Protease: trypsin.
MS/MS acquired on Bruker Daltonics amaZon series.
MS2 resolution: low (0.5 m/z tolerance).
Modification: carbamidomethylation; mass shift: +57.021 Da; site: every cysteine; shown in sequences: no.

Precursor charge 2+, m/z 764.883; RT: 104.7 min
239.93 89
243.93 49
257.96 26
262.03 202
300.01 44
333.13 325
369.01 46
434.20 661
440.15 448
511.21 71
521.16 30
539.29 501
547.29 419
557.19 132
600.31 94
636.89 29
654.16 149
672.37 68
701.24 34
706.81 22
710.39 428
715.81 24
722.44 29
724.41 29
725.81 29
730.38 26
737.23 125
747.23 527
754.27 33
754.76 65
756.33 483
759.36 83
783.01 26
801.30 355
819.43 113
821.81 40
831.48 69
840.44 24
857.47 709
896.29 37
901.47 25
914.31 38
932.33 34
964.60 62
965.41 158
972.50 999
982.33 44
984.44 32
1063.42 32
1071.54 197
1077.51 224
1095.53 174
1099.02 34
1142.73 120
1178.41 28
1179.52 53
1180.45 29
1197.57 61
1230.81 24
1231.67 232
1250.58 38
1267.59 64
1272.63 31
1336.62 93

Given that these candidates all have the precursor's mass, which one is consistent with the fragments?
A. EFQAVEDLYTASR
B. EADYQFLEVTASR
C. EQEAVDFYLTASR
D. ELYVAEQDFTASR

EQEAVDFYLTASR, option C.

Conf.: 99%
Ion assignments:
* 262.03 = y2
* 333.13 = y3
* 434.20 = y4
* 547.29 = y5
* 710.39 = y6
* 857.47 = y7
* 972.50 = y8
* 1071.54 = y9
* 1142.73 = y10
* 257.96 = b2
* 557.19 = b5
* 672.37 = b6
* 819.43 = b7
* 982.33 = b8
* 1095.53 = b9
* 1267.59 = b11
* 840.44 = y7-NH3
* 440.15 = b4-H2O
* 539.29 = b5-H2O
* 654.16 = b6-H2O
* 801.30 = b7-H2O
* 965.41 = b8-NH3
* 1077.51 = b9-H2O
* 1179.52 = b10-NH3
* 1250.58 = b11-NH3
* 1336.62 = b12-H2O
* 756.33 = precursor-H2O²⁺
* 1180.45 = b10-NH3 M+1